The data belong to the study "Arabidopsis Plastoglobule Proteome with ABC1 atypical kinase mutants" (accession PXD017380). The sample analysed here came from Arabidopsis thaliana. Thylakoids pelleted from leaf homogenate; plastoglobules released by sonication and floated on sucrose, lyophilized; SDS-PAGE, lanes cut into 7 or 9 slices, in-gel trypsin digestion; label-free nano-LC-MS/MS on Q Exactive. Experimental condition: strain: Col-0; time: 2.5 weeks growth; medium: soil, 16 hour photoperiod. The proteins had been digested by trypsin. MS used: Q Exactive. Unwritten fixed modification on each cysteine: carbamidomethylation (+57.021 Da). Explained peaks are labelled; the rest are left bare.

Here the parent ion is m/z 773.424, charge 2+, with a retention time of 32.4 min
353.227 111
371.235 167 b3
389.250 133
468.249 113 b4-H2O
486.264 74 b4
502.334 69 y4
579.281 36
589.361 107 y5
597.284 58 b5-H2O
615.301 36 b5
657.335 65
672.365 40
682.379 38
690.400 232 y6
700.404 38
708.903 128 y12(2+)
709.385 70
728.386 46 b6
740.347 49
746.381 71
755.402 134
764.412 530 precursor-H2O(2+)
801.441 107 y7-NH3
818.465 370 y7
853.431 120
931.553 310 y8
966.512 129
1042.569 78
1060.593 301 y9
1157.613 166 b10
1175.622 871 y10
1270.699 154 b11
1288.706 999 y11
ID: EKLDEIQTSLLEK
Chance of being right: 99%
Mods: none; Molecular formula: C67H116N16O25; Explained intensity: 81%; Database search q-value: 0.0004; Precursor neutral mass: 1544.833 Da; Residues the ladder does not order: E12-K13